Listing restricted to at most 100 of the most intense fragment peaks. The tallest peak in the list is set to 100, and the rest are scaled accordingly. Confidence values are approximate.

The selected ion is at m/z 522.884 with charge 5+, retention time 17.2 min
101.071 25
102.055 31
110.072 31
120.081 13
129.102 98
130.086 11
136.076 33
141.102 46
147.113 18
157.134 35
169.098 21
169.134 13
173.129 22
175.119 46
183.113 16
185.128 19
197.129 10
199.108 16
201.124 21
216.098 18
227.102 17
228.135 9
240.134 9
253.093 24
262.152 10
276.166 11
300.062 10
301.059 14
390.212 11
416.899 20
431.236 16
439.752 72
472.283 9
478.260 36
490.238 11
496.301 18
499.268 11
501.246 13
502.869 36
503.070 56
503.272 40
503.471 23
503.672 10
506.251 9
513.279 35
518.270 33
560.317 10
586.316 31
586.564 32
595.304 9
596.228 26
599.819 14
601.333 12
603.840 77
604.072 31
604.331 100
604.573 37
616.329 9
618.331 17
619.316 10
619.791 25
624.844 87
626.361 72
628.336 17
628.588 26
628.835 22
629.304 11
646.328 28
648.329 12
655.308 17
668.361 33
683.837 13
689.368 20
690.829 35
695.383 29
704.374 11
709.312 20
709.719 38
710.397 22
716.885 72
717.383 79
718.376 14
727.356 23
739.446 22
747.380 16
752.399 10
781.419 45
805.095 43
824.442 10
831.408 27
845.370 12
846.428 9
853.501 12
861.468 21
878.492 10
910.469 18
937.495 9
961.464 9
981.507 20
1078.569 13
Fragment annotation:
* 175.12 = y1
* 878.49 = y7
* 439.75 = y7^2
* 496.30 = y8^2
* 560.32 = y9^2
* 603.84 = y10^2
* 668.36 = y11^2
* 716.89 = y12^2
* 478.26 = y12^3
* 824.44 = y14^2
* 937.50 = y16^2
* 709.72 = y18^3
* 752.40 = y19^3
* 781.42 = y20^3
* 805.10 = y21^3
* 502.87 = y22^5
* 197.13 = b2
* 861.47 = y7-NH3
* 431.24 = y7-NH3^2
* 628.84 = b12-H2O^2
* 169.13 = a2
* 695.38 = internal PRPESK
* 101.07 = imm(Q)
* 102.06 = imm(E)
* 503.07 = y22^5 M+1
* 503.27 = y22^5 M+2
* 503.47 = y22^5 M+3
* 717.38 = y12^2 M+1
Likeliest peptide: VPASQPRPESKPESQIPPQRPQR isolated at M+1 (90%)
PTMs: none; Residues whose order the peaks leave open: P6-R7, P8-E9, S10-K11, P17-Q22

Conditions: Sample species: Homo sapiens. Recorded for this sample: material: purified centrosomes; extract: centrosome fraction; method: nanoLC-MS/MS, Q Exactive. Proteins were subjected to digestion with trypsin. Fragmentation was done with HCD.